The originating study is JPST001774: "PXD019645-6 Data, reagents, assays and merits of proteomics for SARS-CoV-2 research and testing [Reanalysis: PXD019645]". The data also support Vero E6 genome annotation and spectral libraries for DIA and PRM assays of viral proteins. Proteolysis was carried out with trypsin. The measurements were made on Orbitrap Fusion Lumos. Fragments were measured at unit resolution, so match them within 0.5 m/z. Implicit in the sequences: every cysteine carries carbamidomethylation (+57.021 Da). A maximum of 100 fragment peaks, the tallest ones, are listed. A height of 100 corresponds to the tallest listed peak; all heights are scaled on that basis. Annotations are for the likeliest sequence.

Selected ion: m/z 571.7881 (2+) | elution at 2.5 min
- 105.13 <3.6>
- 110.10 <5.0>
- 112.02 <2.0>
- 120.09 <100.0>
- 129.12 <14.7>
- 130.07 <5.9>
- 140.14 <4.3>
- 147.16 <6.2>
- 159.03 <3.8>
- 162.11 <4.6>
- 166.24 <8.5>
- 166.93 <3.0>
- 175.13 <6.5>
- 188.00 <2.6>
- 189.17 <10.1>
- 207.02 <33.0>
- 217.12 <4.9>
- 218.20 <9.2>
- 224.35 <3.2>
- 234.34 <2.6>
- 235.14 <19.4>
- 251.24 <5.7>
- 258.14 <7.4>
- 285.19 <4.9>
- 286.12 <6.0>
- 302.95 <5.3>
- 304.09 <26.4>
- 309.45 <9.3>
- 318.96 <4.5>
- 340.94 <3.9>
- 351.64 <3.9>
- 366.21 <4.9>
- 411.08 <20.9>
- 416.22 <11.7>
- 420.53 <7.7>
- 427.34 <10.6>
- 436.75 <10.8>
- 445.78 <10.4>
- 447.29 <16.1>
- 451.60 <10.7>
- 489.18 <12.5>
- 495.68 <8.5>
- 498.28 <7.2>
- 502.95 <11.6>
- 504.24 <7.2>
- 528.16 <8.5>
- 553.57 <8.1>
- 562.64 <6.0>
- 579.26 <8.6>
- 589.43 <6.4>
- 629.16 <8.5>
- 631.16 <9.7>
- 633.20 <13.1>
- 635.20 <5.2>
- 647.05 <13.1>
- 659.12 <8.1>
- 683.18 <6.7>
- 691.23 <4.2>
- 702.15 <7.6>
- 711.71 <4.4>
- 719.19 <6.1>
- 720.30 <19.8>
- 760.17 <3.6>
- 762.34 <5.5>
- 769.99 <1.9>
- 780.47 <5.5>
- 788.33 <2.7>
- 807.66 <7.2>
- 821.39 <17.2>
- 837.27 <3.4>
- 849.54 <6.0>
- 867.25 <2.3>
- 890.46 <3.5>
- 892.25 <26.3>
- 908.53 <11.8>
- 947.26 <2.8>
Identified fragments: 147.16 is y1 +K, 218.20 is y2 +A, 447.29 is y4 +KT, 633.20 is y6 +AD, 720.30 is y7 +S, 821.39 is y8 +T, 908.53 is y9 +S, 235.14 is b2 +FS, 129.12 is y1-H2O, 890.46 is y9-H2O, 217.12 is b2-H2O, 304.09 is b3-H2O, 207.02 is a2
Best candidate: FSSTSADKTAK
Conf.: 99%
Other contenders: nothing close
Calculated monoisotopic mass: 1141.5615 Da | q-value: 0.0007 | Neutral mass: 1141.562 Da | Order not fixed by the main ion series: F1-S2, A6-D7, K8-T9